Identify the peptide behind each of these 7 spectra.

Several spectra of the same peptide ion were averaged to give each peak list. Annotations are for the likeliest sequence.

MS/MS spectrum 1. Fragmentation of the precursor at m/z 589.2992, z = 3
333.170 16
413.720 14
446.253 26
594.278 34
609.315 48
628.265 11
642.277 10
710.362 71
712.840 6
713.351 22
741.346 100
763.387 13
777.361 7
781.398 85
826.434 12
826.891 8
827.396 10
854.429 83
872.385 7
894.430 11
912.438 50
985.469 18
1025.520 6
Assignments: 333.170 y3; 446.253 y4; 594.278 b5; 609.315 y5; 710.362 y6; 712.840 y12^2; 713.351 a6; 741.346 b6; 763.387 y7-H2O; 777.361 y13^2; 781.398 y7; 826.434 a7; 826.891 y14^2; 827.396 y14^2 M+1; 854.429 b7; 894.430 y8-H2O; 912.438 y8; 985.469 b8; 1025.520 y9
Candidate: IVEHDFIMATYLADK (99%)

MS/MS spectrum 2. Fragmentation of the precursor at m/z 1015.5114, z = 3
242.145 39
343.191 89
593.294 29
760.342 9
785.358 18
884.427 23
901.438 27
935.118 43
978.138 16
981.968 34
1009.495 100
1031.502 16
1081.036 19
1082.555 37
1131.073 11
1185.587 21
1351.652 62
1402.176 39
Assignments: 242.145 b2; 343.191 b3; 593.294 y10^2; 785.358 b7; 884.427 b8; 901.438 y24^3; 935.118 y25^3; 981.968 y17^2; 1009.495 p-H2O^3; 1031.502 y18^2; 1081.036 y19^2; 1082.555 b10; 1185.587 y10; 1351.652 y24^2; 1402.176 y25^2
Candidate: IQTPTDEVVVPYDTLTSPPEDLEETKK (90%)

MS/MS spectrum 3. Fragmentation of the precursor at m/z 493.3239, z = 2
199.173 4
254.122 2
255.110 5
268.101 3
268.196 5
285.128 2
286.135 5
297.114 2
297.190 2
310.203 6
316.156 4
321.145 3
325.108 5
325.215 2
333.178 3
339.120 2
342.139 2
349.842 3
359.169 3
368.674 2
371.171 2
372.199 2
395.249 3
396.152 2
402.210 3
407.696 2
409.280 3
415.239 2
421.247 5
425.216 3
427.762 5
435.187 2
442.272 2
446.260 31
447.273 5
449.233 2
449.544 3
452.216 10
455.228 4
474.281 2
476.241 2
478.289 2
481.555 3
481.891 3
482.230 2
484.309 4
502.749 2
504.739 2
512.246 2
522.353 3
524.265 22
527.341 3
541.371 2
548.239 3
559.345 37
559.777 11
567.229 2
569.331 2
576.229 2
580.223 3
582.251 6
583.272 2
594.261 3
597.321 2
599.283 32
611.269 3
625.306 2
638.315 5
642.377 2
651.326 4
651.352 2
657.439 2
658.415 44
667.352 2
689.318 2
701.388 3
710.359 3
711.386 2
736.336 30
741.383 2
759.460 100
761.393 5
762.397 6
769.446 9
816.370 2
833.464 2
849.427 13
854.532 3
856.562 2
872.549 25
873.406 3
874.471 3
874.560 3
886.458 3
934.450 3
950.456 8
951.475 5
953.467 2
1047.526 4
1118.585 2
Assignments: 199.173 a2; 310.203 b3-H2O; 316.156 y3-NH3; 333.178 y3; 409.280 b4-H2O; 427.762 y8-H2O^2; 446.260 y4; 484.309 p-H2O^2; 522.353 b5-H2O; 559.345 y5; 658.415 y6; 759.460 y7; 854.532 y8-H2O; 872.549 y8
Candidate: ILTVIISAR (99%)

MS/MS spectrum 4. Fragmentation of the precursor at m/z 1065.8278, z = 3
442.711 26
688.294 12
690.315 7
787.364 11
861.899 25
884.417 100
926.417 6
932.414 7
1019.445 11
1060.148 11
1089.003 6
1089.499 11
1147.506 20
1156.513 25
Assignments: 442.711 y8^2; 688.294 b7; 690.315 y6; 787.364 y7; 861.899 y17^2; 884.417 y8; 926.417 y18^2; 932.414 b9; 1019.445 b10; 1060.148 p-NH3^3; 1089.003 y21^2; 1089.499 y21^2 M+1; 1147.506 b23-H2O^2; 1156.513 b23^2
Candidate: HVSGGYSPFSPDLEPNGSDGPTLPPPTEMGR (90%)

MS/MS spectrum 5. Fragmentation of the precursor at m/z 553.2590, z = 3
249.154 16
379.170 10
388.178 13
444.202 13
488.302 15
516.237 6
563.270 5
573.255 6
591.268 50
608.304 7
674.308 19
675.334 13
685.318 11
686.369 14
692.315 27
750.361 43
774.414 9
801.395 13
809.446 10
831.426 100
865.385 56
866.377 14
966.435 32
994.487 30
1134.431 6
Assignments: 388.178 b7-H2O^2; 444.202 b4; 488.302 y4; 563.270 a5; 573.255 b5-H2O; 591.268 b5; 674.308 b6-H2O; 686.369 y6-CH4SO; 692.315 b6; 750.361 y6; 801.395 y7-CH4SO; 865.385 y7; 866.377 y7 M+1; 966.435 y8
Candidate: KEADFTTDDM[Oxidation]ILDK (90%)

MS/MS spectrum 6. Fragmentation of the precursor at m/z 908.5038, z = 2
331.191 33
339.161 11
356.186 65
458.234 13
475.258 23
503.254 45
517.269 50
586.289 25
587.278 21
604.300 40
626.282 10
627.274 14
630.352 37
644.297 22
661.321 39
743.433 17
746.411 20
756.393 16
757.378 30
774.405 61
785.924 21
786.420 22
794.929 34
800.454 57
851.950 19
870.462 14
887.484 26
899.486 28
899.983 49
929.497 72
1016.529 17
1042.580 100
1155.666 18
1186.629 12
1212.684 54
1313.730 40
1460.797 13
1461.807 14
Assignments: 331.191 y3; 339.161 b3-NH3; 356.186 b3; 475.258 a4; 503.254 b4; 517.269 y4; 586.289 b5-H2O; 587.278 b5-NH3; 604.300 b5; 630.352 y5; 644.297 b6-NH3; 661.321 b6; 743.433 y6; 746.411 a7; 756.393 b7-H2O; 757.378 b7-NH3; 774.405 b7; 785.924 y14-H2O^2; 786.420 y14-NH3^2; 794.929 y14^2; 800.454 y7; 851.950 y15^2; 870.462 b8-NH3; 887.484 b8; 899.486 p-H2O^2; 899.983 p-NH3^2; 929.497 y8; 1016.529 b9; 1042.580 y9; 1155.666 y10; 1186.629 b11; 1212.684 y11; 1313.730 y12; 1460.797 y13; 1461.807 y13 M+1
Candidate: INQFTGIIEGLIWSPK (99%)

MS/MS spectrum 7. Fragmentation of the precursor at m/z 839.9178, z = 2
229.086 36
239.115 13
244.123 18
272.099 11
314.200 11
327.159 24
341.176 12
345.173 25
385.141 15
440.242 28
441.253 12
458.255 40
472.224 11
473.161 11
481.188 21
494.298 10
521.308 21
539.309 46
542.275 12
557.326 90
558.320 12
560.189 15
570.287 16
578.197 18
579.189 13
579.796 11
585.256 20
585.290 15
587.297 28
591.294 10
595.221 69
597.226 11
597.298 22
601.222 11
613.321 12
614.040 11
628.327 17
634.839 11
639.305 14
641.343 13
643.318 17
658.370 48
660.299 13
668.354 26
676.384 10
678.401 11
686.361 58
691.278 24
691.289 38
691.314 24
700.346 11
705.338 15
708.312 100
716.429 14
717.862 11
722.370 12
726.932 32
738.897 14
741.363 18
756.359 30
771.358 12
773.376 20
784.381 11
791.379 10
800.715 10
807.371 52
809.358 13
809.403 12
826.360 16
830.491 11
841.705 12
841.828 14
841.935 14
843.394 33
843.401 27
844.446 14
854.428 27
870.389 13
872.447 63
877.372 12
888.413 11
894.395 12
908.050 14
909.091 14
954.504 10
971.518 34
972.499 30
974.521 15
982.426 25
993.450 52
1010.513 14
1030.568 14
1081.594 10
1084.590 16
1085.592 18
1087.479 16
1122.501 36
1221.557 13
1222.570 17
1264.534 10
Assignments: 229.086 internal-NN; 244.123 b3; 314.200 internal-TLV; 327.159 b4-H2O; 345.173 b4; 440.242 b5-H2O; 441.253 b5-H2O M+1; 458.255 b5; 481.188 y5; 539.309 b6-H2O; 557.326 b6; 558.320 b6 M+1; 578.197 y6-NH3; 595.221 y6; 658.370 a7; 668.354 b7-H2O; 686.361 b7; 691.289 y7-NH3; 708.312 y7; 807.371 y8; 844.446 a8; 854.428 b8-H2O; 872.447 b8; 971.518 b9; 993.450 y9; 1084.590 b10; 1085.592 b10 M+1; 1122.501 y10; 1221.557 y11; 1222.570 y11 M+1
Candidate: GVSTLVEWVLNNSSSS (99%)

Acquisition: The sample was prepared from Zea mays. How were the ions fragmented? By CID.